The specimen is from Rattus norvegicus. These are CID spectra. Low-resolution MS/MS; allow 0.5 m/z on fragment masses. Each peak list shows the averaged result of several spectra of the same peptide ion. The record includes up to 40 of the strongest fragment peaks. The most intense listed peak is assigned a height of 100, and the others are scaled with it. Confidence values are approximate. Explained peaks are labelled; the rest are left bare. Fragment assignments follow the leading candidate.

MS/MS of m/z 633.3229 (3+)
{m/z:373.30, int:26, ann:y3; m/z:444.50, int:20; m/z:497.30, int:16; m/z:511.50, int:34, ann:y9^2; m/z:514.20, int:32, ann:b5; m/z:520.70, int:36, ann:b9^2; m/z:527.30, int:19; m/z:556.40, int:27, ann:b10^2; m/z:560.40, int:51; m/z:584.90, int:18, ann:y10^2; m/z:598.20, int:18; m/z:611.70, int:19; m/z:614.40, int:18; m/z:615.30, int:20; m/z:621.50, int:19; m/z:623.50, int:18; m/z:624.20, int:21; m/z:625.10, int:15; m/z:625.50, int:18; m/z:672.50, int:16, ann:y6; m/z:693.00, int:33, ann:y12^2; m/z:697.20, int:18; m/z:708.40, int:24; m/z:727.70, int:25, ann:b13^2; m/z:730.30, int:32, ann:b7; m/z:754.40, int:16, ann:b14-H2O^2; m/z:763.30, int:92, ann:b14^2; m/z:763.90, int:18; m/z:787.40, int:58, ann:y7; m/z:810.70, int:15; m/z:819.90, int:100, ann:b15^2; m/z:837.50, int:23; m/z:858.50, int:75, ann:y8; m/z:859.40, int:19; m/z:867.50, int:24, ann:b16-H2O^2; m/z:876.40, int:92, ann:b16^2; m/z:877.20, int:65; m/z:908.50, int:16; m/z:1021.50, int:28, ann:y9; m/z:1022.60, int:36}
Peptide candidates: {"QSQGISEFYADDIALLK": "99%"}
Modified residues: none | Monoisotopic mass: 1896.9469 Da | Explained intensity: 60% | Cleavages seen: 10 of 16 | Residues the ladder does not order: Q1-I5, S6-E7, D12-I13